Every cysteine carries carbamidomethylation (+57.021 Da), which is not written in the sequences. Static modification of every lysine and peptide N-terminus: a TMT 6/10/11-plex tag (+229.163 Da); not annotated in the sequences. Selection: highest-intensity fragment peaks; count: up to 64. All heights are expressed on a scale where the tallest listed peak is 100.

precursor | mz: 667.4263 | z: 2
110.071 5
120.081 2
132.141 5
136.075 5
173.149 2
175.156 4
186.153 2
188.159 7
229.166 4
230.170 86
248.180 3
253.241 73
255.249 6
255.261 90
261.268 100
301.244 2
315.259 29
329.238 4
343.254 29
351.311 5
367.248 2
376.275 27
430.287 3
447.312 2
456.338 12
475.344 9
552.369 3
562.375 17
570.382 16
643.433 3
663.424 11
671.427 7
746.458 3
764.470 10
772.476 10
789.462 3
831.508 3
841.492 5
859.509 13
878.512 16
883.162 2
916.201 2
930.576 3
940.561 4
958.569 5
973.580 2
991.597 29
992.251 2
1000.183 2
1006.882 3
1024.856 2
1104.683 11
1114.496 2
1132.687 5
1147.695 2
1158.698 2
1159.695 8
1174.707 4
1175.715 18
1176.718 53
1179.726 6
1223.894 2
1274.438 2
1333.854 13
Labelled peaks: 376.275 -> y1+, 475.344 -> y2+, 562.375 -> y3+, 663.424 -> y4+, 764.470 -> y5+, 878.512 -> y6+, 991.597 -> y7+, 343.254 -> b1+, 456.338 -> b2+, 570.382 -> b3+, 671.427 -> b4+, 772.476 -> b5+, 859.509 -> b6+, 958.569 -> b7+, 746.458 -> y5-H2O+, 973.580 -> y7-H2O+, 552.369 -> b3-H2O+, 841.492 -> b6-H2O+, 940.561 -> b7-H2O+, 315.259 -> a1+, 643.433 -> a4+, 831.508 -> a6+, 930.576 -> a7+, 230.170 -> whole tag
Suggested sequence: ILNTTSVK
ID confidence: 99%
Calculated monoisotopic mass: 1332.8382 Da | Precursor mass error: -0.1 ppm | Matched intensity: 43% | Backbone bonds with an ion: 7 of 7 | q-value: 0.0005 | Protein: 3-hydroxybutyrate dehydrogenase (MGAL_10B064348, A0A8B6HRV9) | Species: Mytilus galloprovincialis | Observed mass: 1332.838 Da

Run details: Material from Mytilus galloprovincialis was analysed. Recorded for this sample: run type: fraction series; material: gills; mixed conditions: control, solvent control (acetone) and TDCPP 10 µg/L at 7 and 28 days; extract: high pH reversed-phase peptide fraction; fraction: fraction 7. Cleavage enzyme: trypsin. The experiment used LTQ Orbitrap Elite as its mass spectrometer.